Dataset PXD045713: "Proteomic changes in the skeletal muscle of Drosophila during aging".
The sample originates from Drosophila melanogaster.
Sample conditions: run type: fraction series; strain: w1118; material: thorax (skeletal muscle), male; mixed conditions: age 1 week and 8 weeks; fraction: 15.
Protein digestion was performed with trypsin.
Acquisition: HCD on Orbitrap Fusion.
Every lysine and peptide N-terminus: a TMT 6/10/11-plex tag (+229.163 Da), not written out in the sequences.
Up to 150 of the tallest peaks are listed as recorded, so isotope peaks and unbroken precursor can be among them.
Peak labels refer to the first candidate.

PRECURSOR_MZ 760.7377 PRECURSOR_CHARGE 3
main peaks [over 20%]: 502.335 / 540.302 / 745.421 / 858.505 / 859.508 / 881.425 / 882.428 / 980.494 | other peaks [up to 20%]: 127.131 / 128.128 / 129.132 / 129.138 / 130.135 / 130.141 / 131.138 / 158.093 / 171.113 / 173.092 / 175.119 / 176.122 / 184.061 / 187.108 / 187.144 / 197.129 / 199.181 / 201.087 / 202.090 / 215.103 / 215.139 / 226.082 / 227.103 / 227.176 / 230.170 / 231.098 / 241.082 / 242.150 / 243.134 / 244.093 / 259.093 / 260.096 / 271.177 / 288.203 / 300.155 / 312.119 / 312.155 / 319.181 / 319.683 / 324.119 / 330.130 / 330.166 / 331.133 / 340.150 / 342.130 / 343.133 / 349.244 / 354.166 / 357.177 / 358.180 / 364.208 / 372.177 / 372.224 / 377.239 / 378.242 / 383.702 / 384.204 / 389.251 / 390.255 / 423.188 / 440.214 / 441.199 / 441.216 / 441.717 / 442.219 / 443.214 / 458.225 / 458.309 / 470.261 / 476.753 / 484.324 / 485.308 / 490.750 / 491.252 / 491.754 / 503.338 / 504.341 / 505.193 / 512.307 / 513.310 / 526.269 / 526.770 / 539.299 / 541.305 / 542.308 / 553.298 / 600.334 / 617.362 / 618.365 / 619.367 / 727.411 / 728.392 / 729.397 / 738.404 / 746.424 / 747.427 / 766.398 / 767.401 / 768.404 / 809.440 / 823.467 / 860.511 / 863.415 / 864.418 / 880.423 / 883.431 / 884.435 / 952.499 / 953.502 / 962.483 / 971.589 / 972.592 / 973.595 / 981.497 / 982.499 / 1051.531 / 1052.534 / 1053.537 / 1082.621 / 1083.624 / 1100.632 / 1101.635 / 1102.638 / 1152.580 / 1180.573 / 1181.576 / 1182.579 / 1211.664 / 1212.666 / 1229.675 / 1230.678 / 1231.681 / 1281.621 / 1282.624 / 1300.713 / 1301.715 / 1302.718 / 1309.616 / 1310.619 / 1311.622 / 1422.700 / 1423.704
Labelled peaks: y1 (175.12), y2 (288.20), y3 (389.25), y4 (502.34), y5 (617.36), y6 (745.42), y7 (858.51), y8 (971.59), y9 (1100.63), y10 (1229.68), y11 (1300.71), b1 (377.24), b2 (540.30), b4 (766.40), b5 (881.43), b6 (980.49), b7 (1051.53), b8 (1180.57), b9 (1309.62), b10 (1422.70), y1-17 (158.09), y2-17 (271.18), y3-17 (372.22), y4-18 (484.32), y4-17 (485.31), y5-17 (600.33), y6-18 (727.41), y6-17 (728.39), y6-18^2 (364.21), y9-18 (1082.62), y10-18 (1211.66), b5-18 (863.42), b6-18 (962.48), a1 (349.24), a2 (512.31), a4 (738.40), a6 (952.50), a8 (1152.58), a9 (1281.62), internal-VA (171.11), internal-AE-28 (173.09), internal-DV-28 (187.11), internal-IT-28 (187.14), internal-IT-18 (197.13), internal-LI-28 (199.18), internal-AE (201.09), internal-DV (215.10), internal-IT (215.14), internal-PE (227.10), internal-LI (227.18), internal-EE-28 (231.10), internal-EE-18 (241.08), internal-IQ (242.15), internal-EL (243.13), internal-QD (244.09), internal-EE (259.09), internal-VAE (300.16), internal-AEE-18 (312.12), internal-DIT-18 (312.16), internal-PED-18 (324.12), internal-AEE (330.13), internal-DIT (330.17), internal-PED (342.13), internal-EEL-18 (354.17), internal-IQD (357.18), internal-EEL (372.18), internal-PEDV (441.20), internal-AEEL (443.21), internal-QDIT (458.23), internal-LIQD (470.26), internal-YPED (505.19), whole tag (230.17), reporter ion (127.13), reporter ion (128.13), reporter ion (129.13), reporter ion (129.14), reporter ion (130.14), reporter ion (130.14), reporter ion (131.14), y1 13C (176.12), internal-AE 13C (202.09), internal-EE 13C (260.10), internal-AEE 13C (331.13), internal-PED 13C (343.13), internal-IQD 13C (358.18), b1 13C (378.24), y3 13C (390.26), y4 13C (503.34), y4 13C2 (504.34), a2 13C (513.31), b2 13C (541.31), b2 13C2 (542.31), y5 13C (618.37), y5 13C2 (619.37), y6-17 13C (729.40), y6 13C (746.42), y6 13C2 (747.43), b4 13C (767.40), b4 13C2 (768.40), y7 13C (859.51), y7 13C2 (860.51), b5-18 13C (864.42), b5 13C (882.43), b5 13C2 (883.43), b5 13C3 (884.44), a6 13C (953.50), y8 13C (972.59), y8 13C2 (973.60), b6 13C (981.50), b6 13C2 (982.50), b7 13C (1052.53), b7 13C2 (1053.54), y9-18 13C (1083.62), y9 13C (1101.64), y9 13C2 (1102.64), b8 13C (1181.58), b8 13C2 (1182.58), y10-18 13C (1212.67), y10 13C (1230.68), y10 13C2 (1231.68), a9 13C (1282.62), y11 13C (1301.72), y11 13C2 (1302.72), b9 13C (1310.62), b9 13C2 (1311.62), b10 13C (1423.70)
Rank 1: FYPEDVAEELIQDITLR
Reliability: 0.99
Alternative assignments: n/a
Mods: only the fixed ones
Theoretical neutral mass: 2279.1888 Da
Share of listed intensity explained: 93%
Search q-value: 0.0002
Neutral mass: 2279.191 Da
Stretches of unproven order: P3-E4